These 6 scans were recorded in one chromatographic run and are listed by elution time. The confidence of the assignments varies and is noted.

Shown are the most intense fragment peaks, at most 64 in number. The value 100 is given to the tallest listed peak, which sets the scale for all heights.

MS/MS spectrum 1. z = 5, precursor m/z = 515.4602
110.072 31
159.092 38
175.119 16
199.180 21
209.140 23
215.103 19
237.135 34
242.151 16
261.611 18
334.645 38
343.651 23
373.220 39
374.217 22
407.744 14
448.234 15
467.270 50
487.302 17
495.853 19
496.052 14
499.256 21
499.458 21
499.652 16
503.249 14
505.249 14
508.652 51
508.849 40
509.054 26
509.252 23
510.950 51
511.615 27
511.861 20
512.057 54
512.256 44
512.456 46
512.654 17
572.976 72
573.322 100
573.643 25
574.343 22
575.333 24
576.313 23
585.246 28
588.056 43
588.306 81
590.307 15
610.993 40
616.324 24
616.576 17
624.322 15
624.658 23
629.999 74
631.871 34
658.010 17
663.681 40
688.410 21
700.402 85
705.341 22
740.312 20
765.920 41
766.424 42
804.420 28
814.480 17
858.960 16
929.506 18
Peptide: HVM[+15.9949]SNTGNWMHIRYQSKLQAR [very strong, 99%]
Monoisotopic mass: 2572.2540 Da
Precursor mass error: +4.1 ppm
Assigned peaks:
110.072 31 Imm-H
159.092 38 Imm-W
175.119 16 y1
199.180 21 ?
209.140 23 a2
215.103 19 ?
237.135 34 b2
242.151 16 LQ internal
261.611 18 ?
334.645 38 b6-H2O²⁺
343.651 23 b6²⁺
373.220 39 ?
374.217 22 y3
407.744 14 ?
448.234 15 RYQ internal
467.270 50 y11³⁺
487.302 17 y4
495.853 19 ?
496.052 14 ?
499.256 21 ?
499.458 21 ?
499.652 16 ?
503.249 14 ?
505.249 14 ?
508.652 51 ?
508.849 40 ?
509.054 26 ?
509.252 23 ?
510.950 51 y12³⁺
511.615 27 ?
511.861 20 precursor-H2O⁵⁺
512.057 54 precursor-NH3⁵⁺
512.256 44 precursor-NH3⁵⁺ isotope
512.456 46 precursor-NH3⁵⁺ 2nd isotope
512.654 17 precursor-NH3⁵⁺ 3rd isotope
572.976 72 y13³⁺
573.322 100 ?
573.643 25 ?
574.343 22 ?
575.333 24 y9²⁺
576.313 23 ?
585.246 28 b5
588.056 43 ?
588.306 81 ?
590.307 15 ?
610.993 40 y14³⁺
616.324 24 ?
616.576 17 ?
624.322 15 ?
624.658 23 ?
629.999 74 y15³⁺
631.871 34 y10²⁺
658.010 17 ?
663.681 40 y16³⁺
688.410 21 ?
700.402 85 y11²⁺
705.341 22 ?
740.312 20 ?
765.920 41 y12²⁺
766.424 42 y12²⁺ isotope
804.420 28 ?
814.480 17 ?
858.960 16 y13²⁺
929.506 18 ?

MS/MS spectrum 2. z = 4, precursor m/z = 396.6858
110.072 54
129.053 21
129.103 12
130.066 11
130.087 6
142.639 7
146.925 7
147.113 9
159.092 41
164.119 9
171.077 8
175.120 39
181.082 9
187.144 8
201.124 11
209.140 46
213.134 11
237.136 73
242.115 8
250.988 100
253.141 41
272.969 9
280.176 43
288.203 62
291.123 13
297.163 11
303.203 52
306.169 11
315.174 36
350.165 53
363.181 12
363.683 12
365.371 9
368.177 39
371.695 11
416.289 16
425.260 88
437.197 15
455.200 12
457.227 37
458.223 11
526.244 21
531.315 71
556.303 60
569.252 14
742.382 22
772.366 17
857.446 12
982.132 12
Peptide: HVMSN[+0.9840]TGNWMHIR [weak, 55%]; HVMSNTGN[+0.9840]WMHIR [weak, 40%]; HVMSNTGNWMHIR as its M+1 isotope [very weak, 5%]
Assigned peaks, taking the likeliest candidate:
110.072 54 Imm-H
129.053 21 ?
129.103 12 ?
130.066 11 ?
130.087 6 ?
142.639 7 ?
146.925 7 ?
147.113 9 ?
159.092 41 Imm-W
164.119 9 ?
171.077 8 ?
175.120 39 y1
181.082 9 ?
187.144 8 ?
201.124 11 ?
209.140 46 a2
213.134 11 y3²⁺
237.136 73 b2
242.115 8 ?
250.988 100 ?
253.141 41 ?
272.969 9 ?
280.176 43 ?
288.203 62 y2
291.123 13 ?
297.163 11 ?
303.203 52 ?
306.169 11 ?
315.174 36 ?
350.165 53 b3-H2O
363.181 12 y5-NH3²⁺
363.683 12 ?
365.371 9 ?
368.177 39 b3
371.695 11 y5²⁺
416.289 16 ?
425.260 88 y3
437.197 15 b4-H2O
455.200 12 ?
457.227 37 y7²⁺
458.223 11 ?
526.244 21 ?
531.315 71 ?
556.303 60 y4
569.252 14 ?
742.382 22 y5
772.366 17 ?
857.446 12 ?
982.132 12 ?

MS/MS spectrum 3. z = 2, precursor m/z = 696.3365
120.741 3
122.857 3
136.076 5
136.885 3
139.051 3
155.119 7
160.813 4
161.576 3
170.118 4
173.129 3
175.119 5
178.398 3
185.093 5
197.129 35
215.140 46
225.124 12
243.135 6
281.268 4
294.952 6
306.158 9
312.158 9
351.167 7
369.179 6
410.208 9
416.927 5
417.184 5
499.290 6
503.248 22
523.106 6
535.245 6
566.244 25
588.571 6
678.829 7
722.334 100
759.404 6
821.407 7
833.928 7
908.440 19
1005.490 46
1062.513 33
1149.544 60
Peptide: [+42.0106]-SISGPSVGVMEMR [very strong, 99%]
Monoisotopic mass: 1390.6585 Da
Precursor mass error: -0.0 ppm
Assigned peaks:
120.741 3 ?
122.857 3 ?
136.076 5 ?
136.885 3 ?
139.051 3 ?
155.119 7 ?
160.813 4 ?
161.576 3 ?
170.118 4 ?
173.129 3 ?
175.119 5 y1
178.398 3 ?
185.093 5 PS internal
197.129 35 ?
215.140 46 a2
225.124 12 b2-H2O
243.135 6 b2
281.268 4 ?
294.952 6 ?
306.158 9 y2
312.158 9 b3-H2O
351.167 7 ?
369.179 6 b4-H2O
410.208 9 ?
416.927 5 ?
417.184 5 GVME internal
499.290 6 ?
503.248 22 y9²⁺
523.106 6 ?
535.245 6 ?
566.244 25 y4
588.571 6 ?
678.829 7 ?
722.334 100 y6
759.404 6 ?
821.407 7 y7
833.928 7 ?
908.440 19 y8
1005.490 46 y9
1062.513 33 y10
1149.544 60 y11

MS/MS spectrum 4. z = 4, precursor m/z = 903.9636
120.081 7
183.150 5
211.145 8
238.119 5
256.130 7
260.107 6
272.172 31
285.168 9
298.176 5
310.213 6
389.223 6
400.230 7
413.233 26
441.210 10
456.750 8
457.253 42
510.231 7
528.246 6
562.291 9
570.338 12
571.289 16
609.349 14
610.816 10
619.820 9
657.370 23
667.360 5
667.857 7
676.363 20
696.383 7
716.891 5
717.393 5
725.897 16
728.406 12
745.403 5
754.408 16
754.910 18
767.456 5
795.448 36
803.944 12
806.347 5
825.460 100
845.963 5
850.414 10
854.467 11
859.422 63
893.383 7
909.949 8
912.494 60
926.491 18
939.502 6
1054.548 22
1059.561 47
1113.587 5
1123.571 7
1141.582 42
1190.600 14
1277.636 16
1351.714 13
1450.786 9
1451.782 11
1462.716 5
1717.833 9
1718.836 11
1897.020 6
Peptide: RQPNISVMQSPLVGVTSTPGTGQSMFSPASIGQPR [very strong, 99%]
Monoisotopic mass: 3611.8188 Da
Precursor mass error: +1.8 ppm
Assigned peaks:
120.081 7 Imm-F
183.150 5 PL-CO internal
211.145 8 PL internal
238.119 5 TPG-H2O internal
256.130 7 TPG internal
260.107 6 MQ internal
272.172 31 y2
285.168 9 b2
298.176 5 SPL internal
310.213 6 PLV internal
389.223 6 b7-H2O²⁺
400.230 7 y3
413.233 26 y8²⁺
441.210 10 PGTGQ internal
456.750 8 y9²⁺
457.253 42 y4
510.231 7 ?
528.246 6 PGTGQS internal
562.291 9 b10-H2O²⁺
570.338 12 y5
571.289 16 b10²⁺
609.349 14 b5
610.816 10 b11-H2O²⁺
619.820 9 b11²⁺
657.370 23 y6
667.360 5 b12-H2O²⁺
667.857 7 b12-H2O²⁺ isotope
676.363 20 b12²⁺
696.383 7 b6
716.891 5 b13-H2O²⁺
717.393 5 b13-H2O²⁺ isotope
725.897 16 b13²⁺
728.406 12 y7
745.403 5 b14-H2O²⁺
754.408 16 b14²⁺
754.910 18 b14²⁺ isotope
767.456 5 a7
795.448 36 b7
803.944 12 b15²⁺
806.347 5 ?
825.460 100 y8
845.963 5 ?
850.414 10 y17-H2O²⁺
854.467 11 b16²⁺
859.422 63 y17²⁺
893.383 7 ?
909.949 8 y18²⁺
912.494 60 y9
926.491 18 b8
939.502 6 b18-H2O²⁺
1054.548 22 b9
1059.561 47 y10
1113.587 5 a10
1123.571 7 b10-H2O
1141.582 42 b10
1190.600 14 y11
1277.636 16 y12
1351.714 13 b12
1450.786 9 b13
1451.782 11 b13 isotope
1462.716 5 y14
1717.833 9 y17
1718.836 11 y17 isotope
1897.020 6 ?

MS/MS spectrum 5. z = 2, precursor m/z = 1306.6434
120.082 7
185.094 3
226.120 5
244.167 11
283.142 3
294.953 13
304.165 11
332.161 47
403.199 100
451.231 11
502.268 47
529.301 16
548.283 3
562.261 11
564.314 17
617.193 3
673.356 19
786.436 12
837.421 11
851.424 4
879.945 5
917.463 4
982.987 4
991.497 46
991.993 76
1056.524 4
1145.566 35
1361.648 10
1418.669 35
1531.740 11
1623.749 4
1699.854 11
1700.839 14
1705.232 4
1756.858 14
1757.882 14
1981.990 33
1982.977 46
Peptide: [+42.0106]-AAFAVEPQGPALGSEPMMLGSPTSPK [very strong, 99%]
Monoisotopic mass: 2611.2662 Da
Precursor mass error: +2.3 ppm
Assigned peaks:
120.082 7 Imm-F
185.094 3 b2
226.120 5 PQ internal
244.167 11 y2
283.142 3 PQG internal
294.953 13 ?
304.165 11 a3
332.161 47 b3
403.199 100 b4
451.231 11 PQGPA internal
502.268 47 b5
529.301 16 y5
548.283 3 ?
562.261 11 ?
564.314 17 PQGPAL internal
617.193 3 ?
673.356 19 y7
786.436 12 y8
837.421 11 ?
851.424 4 ?
879.945 5 ?
917.463 4 y9
982.987 4 y20-NH3²⁺
991.497 46 y20²⁺
991.993 76 y20²⁺ isotope
1056.524 4 ?
1145.566 35 y11
1361.648 10 y13
1418.669 35 y14
1531.740 11 y15
1623.749 4 ?
1699.854 11 y17
1700.839 14 ?
1705.232 4 ?
1756.858 14 y18
1757.882 14 ?
1981.990 33 y20
1982.977 46 y20 isotope

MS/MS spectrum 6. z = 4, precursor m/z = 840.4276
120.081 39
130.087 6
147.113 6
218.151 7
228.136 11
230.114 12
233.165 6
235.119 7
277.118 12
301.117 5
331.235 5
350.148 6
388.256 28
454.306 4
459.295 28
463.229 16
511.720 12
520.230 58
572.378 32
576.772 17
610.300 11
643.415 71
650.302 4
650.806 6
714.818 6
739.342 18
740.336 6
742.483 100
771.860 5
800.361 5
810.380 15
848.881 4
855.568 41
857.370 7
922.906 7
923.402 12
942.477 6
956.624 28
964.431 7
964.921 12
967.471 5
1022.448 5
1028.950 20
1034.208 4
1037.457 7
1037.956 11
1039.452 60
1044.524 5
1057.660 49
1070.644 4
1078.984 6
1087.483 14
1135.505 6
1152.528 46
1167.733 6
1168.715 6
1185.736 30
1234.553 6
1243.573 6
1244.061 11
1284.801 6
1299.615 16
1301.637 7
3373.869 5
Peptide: PHDIFEANDLFENGNMTQVQTTLVALAGLAK as its M+1 isotope [strong, 85%]
Monoisotopic mass: 3356.6711 Da
Assigned peaks:
120.081 39 Imm-F
130.087 6 y1-NH3
147.113 6 y1
218.151 7 y2
228.136 11 QV internal
230.114 12 TQ internal
233.165 6 ?
235.119 7 b2
277.118 12 FE internal
301.117 5 AND internal
331.235 5 y3
350.148 6 b3
388.256 28 y4
454.306 4 ?
459.295 28 y5
463.229 16 b4
511.720 12 b9-NH3²⁺
520.230 58 b9²⁺
572.378 32 y6
576.772 17 b10²⁺
610.300 11 b5
643.415 71 y7
650.302 4 b11²⁺
650.806 6 b11²⁺ isotope
714.818 6 b12²⁺
739.342 18 b6
740.336 6 ?
742.483 100 y8
771.860 5 ?
800.361 5 b14²⁺
810.380 15 b7
848.881 4 ?
855.568 41 y9
857.370 7 b15²⁺
922.906 7 b16²⁺
923.402 12 b16²⁺ isotope
942.477 6 ?
956.624 28 y10
964.431 7 b17-H2O²⁺
964.921 12 b17-NH3²⁺
967.471 5 ?
1022.448 5 ?
1028.950 20 b18-NH3²⁺
1034.208 4 ?
1037.457 7 b18²⁺
1037.956 11 b18²⁺ isotope
1039.452 60 b9
1044.524 5 ?
1057.660 49 y11
1070.644 4 ?
1078.984 6 ?
1087.483 14 ?
1135.505 6 b10-NH3
1152.528 46 b10
1167.733 6 ?
1168.715 6 ?
1185.736 30 y12
1234.553 6 ?
1243.573 6 ?
1244.061 11 ?
1284.801 6 y13
1299.615 16 b11
1301.637 7 ?
3373.869 5 ?

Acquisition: Source organism: Homo sapiens. The protease used was trypsin. Fragmentation by HCD.